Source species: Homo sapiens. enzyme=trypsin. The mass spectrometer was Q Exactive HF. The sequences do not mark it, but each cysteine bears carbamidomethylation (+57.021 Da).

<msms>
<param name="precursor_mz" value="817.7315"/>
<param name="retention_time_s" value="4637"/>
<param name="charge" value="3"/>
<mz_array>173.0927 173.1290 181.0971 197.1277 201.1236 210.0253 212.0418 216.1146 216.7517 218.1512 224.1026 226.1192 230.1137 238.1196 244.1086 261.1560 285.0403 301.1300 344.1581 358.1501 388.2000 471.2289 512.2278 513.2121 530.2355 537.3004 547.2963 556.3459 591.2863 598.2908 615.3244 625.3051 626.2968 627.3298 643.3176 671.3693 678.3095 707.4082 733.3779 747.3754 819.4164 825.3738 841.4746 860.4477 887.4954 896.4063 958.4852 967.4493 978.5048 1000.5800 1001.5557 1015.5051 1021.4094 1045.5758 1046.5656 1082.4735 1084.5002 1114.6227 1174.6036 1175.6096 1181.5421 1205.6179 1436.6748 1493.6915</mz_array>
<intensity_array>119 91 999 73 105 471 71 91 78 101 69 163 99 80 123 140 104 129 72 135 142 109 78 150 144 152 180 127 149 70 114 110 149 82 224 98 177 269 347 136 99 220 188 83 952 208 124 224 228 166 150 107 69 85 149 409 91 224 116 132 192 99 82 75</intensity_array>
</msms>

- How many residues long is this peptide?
  Residues: 22.

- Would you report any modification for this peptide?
  Negative.

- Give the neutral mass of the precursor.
  A neutral mass of 2450.173 Da follows from (m/z − 1.00728) × 3.

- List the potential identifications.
  PIAHQWPQGPSAVDAAFSWEEK
Probability correct: 99%

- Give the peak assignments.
  678.3095 (y5), 825.3738 (y6), 896.4063 (y7), 967.4493 (y8), 1082.4735 (y9), 1181.5421 (y10), 1436.6748 (y13), 1493.6915 (y14), 547.2963 (b5), 733.3779 (b6), 958.4852 (b8), 1015.5051 (b9), 471.2289 (b8-NH3++)

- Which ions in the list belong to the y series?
  y5, y6, y7, y8, y9, y10, y13 and y14.

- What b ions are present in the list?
  b5, b6, b8 and b9.